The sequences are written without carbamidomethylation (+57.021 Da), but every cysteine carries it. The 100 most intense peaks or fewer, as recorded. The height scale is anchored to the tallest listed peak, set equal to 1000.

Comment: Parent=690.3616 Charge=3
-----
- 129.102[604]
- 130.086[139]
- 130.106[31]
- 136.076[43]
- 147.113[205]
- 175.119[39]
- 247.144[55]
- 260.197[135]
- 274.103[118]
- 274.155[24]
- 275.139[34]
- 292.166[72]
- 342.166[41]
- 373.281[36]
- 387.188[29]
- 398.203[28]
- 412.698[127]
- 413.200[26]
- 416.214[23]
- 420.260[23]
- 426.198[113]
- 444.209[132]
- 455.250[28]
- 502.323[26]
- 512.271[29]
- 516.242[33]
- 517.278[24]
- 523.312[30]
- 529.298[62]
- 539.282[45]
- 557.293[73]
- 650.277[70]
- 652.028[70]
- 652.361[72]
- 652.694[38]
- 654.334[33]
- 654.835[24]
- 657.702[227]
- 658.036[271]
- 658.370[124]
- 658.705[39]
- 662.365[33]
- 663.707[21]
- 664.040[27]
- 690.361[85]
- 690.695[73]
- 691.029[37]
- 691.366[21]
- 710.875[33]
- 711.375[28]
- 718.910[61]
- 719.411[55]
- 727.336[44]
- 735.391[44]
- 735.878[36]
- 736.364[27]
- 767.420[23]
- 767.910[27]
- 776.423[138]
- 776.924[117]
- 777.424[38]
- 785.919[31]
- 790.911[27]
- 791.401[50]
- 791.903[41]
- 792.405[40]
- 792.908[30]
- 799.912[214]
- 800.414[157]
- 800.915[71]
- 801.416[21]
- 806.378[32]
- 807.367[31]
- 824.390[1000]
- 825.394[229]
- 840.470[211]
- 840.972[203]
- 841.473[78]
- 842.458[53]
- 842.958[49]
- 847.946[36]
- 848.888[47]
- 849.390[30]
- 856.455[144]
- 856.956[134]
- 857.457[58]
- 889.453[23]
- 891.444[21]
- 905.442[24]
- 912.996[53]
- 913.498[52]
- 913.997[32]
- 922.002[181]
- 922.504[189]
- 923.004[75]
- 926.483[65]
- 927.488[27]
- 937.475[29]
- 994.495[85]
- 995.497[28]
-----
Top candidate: KYKDIIRQPS[Phospho]EEEIIK - 0.99
Mods: phosphorylation on S10 | Calculated monoisotopic mass: 2068.0606 Da | Precursor error: +1.2 ppm | Share of listed intensity explained: 58% | Protein: Astrocytic phosphoprotein PEA-15 (PEA15, Q15121) | Measured neutral mass: 2068.063 Da
Explained peaks:
ion	m/z
y1-H2O	129.102
y1-NH3	130.086
y1-H2O isotope	130.106
immonium Y	136.076
y1	147.113
y2	260.197
b2-H2O	274.155
b2-NH3	275.139
b2	292.166
y3	373.281
b3	420.260
y4	502.323
b4-H2O	517.278
b8^2+	523.312
precursor-H3PO4^3+	657.702
precursor-H3PO4^3+ isotope	658.036
precursor-H3PO4^3+ 2nd isotope	658.370
precursor-H3PO4^3+ 3rd isotope	658.705
y11-H3PO4^2+	662.365
precursor^3+	690.361
precursor^3+ isotope	690.695
precursor^3+ 2nd isotope	691.029
precursor^3+ 3rd isotope	691.366
y12-H3PO4^2+	718.910
y12-H3PO4^2+ isotope	719.411
b12-H3PO4^2+	735.391
y13-H3PO4^2+	776.423
y13-H3PO4^2+ isotope	776.924
y13-H3PO4^2+ 2nd isotope	777.424
b13-H3PO4^2+	799.912
b13-H3PO4^2+ isotope	800.414
b13-H3PO4^2+ 2nd isotope	800.915
b13-H3PO4^2+ 3rd isotope	801.416
y14-H3PO4^2+	840.470
y14-H3PO4^2+ isotope	840.972
y14-H3PO4^2+ 2nd isotope	841.473
b14-H3PO4^2+	856.455
b14-H3PO4^2+ isotope	856.956
b14-H3PO4^2+ 2nd isotope	857.457
y14^2+	889.453
b14^2+	905.442
b15-H3PO4^2+	912.996
b15-H3PO4^2+ isotope	913.498
b15-H3PO4^2+ 2nd isotope	913.997
y15-H3PO4^2+	922.002
y15-H3PO4^2+ isotope	922.504
y15-H3PO4^2+ 2nd isotope	923.004
y8-H3PO4	926.483
y8-H3PO4 isotope	927.488

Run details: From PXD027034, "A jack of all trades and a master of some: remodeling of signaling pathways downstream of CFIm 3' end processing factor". Sample species: Homo sapiens. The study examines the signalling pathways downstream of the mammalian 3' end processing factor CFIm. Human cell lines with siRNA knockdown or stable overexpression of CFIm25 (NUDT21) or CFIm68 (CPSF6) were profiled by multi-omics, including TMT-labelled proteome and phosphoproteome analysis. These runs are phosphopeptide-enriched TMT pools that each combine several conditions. Conditions of this sample: material: cultured cells (cell line). Instrument | Q Exactive HF.